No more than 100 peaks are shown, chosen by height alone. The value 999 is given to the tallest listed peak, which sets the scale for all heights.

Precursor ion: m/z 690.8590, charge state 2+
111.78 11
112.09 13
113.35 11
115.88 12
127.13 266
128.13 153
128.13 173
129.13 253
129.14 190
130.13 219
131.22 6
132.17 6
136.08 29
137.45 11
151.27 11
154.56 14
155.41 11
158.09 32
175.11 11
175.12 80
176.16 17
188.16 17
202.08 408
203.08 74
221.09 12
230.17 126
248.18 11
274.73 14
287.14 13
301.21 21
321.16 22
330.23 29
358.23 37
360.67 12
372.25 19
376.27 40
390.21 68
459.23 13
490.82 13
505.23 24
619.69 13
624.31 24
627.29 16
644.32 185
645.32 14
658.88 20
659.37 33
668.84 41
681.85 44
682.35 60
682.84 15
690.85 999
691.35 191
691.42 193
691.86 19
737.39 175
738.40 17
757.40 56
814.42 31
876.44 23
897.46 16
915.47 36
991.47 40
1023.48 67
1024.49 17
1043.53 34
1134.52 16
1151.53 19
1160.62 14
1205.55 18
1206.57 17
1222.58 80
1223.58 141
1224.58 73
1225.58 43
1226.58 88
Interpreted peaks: y1 +R (175.12), y5 (624.31), y6 +I (737.39), y9 +GND (1023.48), b1 +(tmt)-Q (358.23), b4 +GND (644.32), b5 +I (757.40), b6 +G (814.42), b7 +T (915.47), b8 +Q (1043.53), y1-NH3 (158.09), y2-NH3 (321.16), b4-NH3 (627.29), b7-H2O (897.46), a1 (330.23), parent-H2O++ (681.85), parent-NH3++ (682.35), parent++ (690.85), GTQ internal (287.14), imm. R-NH3 (112.09), imm. Y (136.08), tag ion (230.17), tag reporter (127.13), tag reporter (128.13), tag reporter (128.13), tag reporter (129.13), tag reporter (129.14), tag reporter (130.13), b4 M+1 (645.32), parent++ M+1 (691.35), parent++ M+2 (691.86), y6 M+1 (738.40), y9 M+1 (1024.49)
Call: (tmt)-QGNDIGTQYR
Posterior probability: 0.99
Mods: a TMT 6/10/11-plex tag on the N-terminus
Formula: C55[13C]4H94N17[15N]O20
Calculated mass: 1379.6996 Da
Matched intensity: 67%
Cleavages seen: 7 of 9
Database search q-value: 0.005
Neutral mass: 1379.703 Da
Residues the ladder does not order: G2-D4

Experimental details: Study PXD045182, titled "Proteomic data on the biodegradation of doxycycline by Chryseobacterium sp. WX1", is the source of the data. Sampled organism(s): Chryseobacterium sp. P567. The sample: strain: WX1; material: cells; time: 24 h; medium: doxycycline degradation medium. The peptides result from digestion with trypsin. Instrument used: Orbitrap Exploris 480. Fragmentation used: HCD.